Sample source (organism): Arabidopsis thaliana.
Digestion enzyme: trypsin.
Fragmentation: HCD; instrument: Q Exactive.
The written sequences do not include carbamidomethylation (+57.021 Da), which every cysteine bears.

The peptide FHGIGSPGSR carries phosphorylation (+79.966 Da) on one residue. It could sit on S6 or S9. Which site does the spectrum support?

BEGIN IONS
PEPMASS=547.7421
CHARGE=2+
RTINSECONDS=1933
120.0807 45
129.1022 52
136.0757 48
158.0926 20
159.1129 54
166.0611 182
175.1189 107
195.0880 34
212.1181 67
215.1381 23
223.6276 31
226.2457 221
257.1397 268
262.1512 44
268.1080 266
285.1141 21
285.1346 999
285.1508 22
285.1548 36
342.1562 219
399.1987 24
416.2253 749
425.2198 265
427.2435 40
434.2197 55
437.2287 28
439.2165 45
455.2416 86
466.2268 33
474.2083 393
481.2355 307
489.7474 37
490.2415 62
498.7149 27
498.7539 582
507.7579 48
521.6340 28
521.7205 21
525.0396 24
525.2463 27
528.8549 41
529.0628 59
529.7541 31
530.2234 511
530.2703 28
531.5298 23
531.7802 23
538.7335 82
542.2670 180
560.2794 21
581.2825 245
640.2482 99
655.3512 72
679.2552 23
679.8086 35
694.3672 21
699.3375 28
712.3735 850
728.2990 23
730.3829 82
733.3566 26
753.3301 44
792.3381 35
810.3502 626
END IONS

S6 accounts for y2+ at 262.1512, y4+ at 416.2253 and b6+ at 679.2552, which S9 cannot do. FHGIGS[+79.9663]PGSR, modified at S6.

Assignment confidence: 99%
Assignments:
- y1+, 175.1189
- y2+, 262.1512
- y4+, 416.2253
- y6+, 640.2482
- y7+, 753.3301
- y8+, 810.3502
- y9++, 474.2083
- b2+, 285.1346
- b3+, 342.1562
- b4+, 455.2416
- b6+, 679.2552
- y1-NH3+, 158.0926
- y4-NH3+, 399.1987
- y6-H3PO4+, 542.2670
- y7-H3PO4+, 655.3512
- y8-H3PO4+, 712.3735
- y8-H2O+, 792.3381
- y9-H3PO4++, 425.2198
- b4-H2O+, 437.2287
- b6-H3PO4+, 581.2825
- a2+, 257.1397
- a4+, 427.2435
- precursor-H3PO4++, 498.7539
- precursor-H2O++, 538.7335
- internal-HG, 195.0880
- Imm-F, 120.0807